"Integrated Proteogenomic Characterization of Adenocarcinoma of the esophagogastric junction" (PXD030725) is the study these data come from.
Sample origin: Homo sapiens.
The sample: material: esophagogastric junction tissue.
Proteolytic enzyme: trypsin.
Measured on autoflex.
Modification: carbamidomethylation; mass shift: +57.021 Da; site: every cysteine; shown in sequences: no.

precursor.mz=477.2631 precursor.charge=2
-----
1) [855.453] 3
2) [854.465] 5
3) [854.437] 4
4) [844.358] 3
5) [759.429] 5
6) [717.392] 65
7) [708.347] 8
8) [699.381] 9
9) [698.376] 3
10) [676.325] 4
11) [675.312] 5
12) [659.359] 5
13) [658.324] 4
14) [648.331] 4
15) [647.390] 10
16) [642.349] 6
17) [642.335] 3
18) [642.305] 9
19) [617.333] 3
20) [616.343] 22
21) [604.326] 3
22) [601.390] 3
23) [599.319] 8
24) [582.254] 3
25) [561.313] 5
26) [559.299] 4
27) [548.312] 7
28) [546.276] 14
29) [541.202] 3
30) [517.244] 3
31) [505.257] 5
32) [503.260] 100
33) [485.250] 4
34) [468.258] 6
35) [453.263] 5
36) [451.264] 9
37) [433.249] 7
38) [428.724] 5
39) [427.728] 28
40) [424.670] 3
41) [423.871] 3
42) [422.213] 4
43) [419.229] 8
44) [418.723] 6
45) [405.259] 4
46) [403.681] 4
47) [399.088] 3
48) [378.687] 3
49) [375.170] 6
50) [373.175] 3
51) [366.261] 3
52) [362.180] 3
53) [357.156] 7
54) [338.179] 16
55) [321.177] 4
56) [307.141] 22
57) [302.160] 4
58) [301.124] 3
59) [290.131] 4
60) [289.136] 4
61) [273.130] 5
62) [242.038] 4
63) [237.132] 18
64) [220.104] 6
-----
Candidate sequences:
1. VHTIPVCK 99%
Mods: only the fixed ones | Chemical formula: C42H72N12O11S | Precursor error: -5.0 ppm | Share of listed intensity explained: 60% | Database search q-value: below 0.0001 | Order not fixed by the main ion series: C7-K8
Assignments:
-----
1) [855.453] 3 [?]
2) [854.465] 5 [?]
3) [854.437] 4 [?]
4) [844.358] 3 [?]
5) [759.429] 5 [?]
6) [717.392] 65 [y6]
7) [708.347] 8 [?]
8) [699.381] 9 [y6-H2O]
9) [698.376] 3 [?]
10) [676.325] 4 [?]
11) [675.312] 5 [?]
12) [659.359] 5 [?]
13) [658.324] 4 [?]
14) [648.331] 4 [?]
15) [647.390] 10 [?]
16) [642.349] 6 [?]
17) [642.335] 3 [?]
18) [642.305] 9 [?]
19) [617.333] 3 [?]
20) [616.343] 22 [y5]
21) [604.326] 3 [?]
22) [601.390] 3 [?]
23) [599.319] 8 [y5-NH3]
24) [582.254] 3 [?]
25) [561.313] 5 [?]
26) [559.299] 4 [?]
27) [548.312] 7 [b5]
28) [546.276] 14 [?]
29) [541.202] 3 [?]
30) [517.244] 3 [?]
31) [505.257] 5 [?]
32) [503.260] 100 [y4]
33) [485.250] 4 [y4-H2O]
34) [468.258] 6 [precursor-H2O++]
35) [453.263] 5 [?]
36) [451.264] 9 [b4]
37) [433.249] 7 [b4-H2O]
38) [428.724] 5 [?]
39) [427.728] 28 [y7++]
40) [424.670] 3 [?]
41) [423.871] 3 [?]
42) [422.213] 4 [?]
43) [419.229] 8 [?]
44) [418.723] 6 [y7-H2O++]
45) [405.259] 4 [?]
46) [403.681] 4 [?]
47) [399.088] 3 [?]
48) [378.687] 3 [?]
49) [375.170] 6 [?]
50) [373.175] 3 [?]
51) [366.261] 3 [?]
52) [362.180] 3 [?]
53) [357.156] 7 [int(PVC)]
54) [338.179] 16 [b3]
55) [321.177] 4 [?]
56) [307.141] 22 [y2]
57) [302.160] 4 [?]
58) [301.124] 3 [?]
59) [290.131] 4 [?]
60) [289.136] 4 [?]
61) [273.130] 5 [?]
62) [242.038] 4 [?]
63) [237.132] 18 [b2]
64) [220.104] 6 [?]
-----